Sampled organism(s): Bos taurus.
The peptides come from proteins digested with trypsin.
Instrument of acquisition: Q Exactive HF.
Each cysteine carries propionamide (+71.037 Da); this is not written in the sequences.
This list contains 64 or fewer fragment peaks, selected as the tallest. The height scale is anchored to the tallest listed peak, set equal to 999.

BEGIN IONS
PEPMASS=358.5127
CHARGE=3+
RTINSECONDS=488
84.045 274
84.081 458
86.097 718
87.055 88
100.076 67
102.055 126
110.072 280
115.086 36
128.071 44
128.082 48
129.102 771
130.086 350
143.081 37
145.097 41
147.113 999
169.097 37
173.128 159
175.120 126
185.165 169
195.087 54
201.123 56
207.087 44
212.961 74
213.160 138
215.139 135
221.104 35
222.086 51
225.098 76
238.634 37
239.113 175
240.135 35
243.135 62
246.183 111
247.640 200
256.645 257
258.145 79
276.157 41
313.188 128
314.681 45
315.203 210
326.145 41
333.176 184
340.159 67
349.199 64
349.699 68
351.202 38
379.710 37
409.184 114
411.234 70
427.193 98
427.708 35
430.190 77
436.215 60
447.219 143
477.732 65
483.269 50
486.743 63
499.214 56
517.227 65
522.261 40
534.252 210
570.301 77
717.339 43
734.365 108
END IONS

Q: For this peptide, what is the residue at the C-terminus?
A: Lysine, i.e. K.

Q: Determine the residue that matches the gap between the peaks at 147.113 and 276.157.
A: A residue mass of 129.043, that of glutamate (E), matches the observed gap of 129.044.

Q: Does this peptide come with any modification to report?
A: Modifications to report: none.

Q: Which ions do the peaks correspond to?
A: [(147.113, "y1"), (276.157, "y2"), (333.176, "y3"), (447.219, "y4"), (534.252, "y5"), (734.365, "y7"), (436.215, "y8^2+"), (486.743, "y9^2+"), (340.159, "b3"), (427.193, "b4"), (129.102, "y1-H2O"), (130.086, "y1-NH3"), (258.145, "y2-H2O"), (430.190, "y4-NH3"), (517.227, "y5-NH3"), (717.339, "y7-NH3"), (427.708, "y8-NH3^2+"), (477.732, "y9-H2O^2+"), (409.184, "b4-H2O"), (522.261, "b5-H2O"), (173.128, "int(SI-CO)"), (201.123, "int(SI)"), (207.087, "int(HS-H2O)"), (221.104, "int(TH-H2O)"), (225.098, "int(HS)"), (239.113, "int(TH)"), (326.145, "int(THS)"), (84.045, "immonium E-H2O"), (84.081, "immonium K-NH3"), (86.097, "immonium L/I"), (87.055, "immonium N"), (102.055, "immonium E"), (110.072, "immonium H")]

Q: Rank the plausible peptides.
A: TTHSISNGEK (confident, 99%)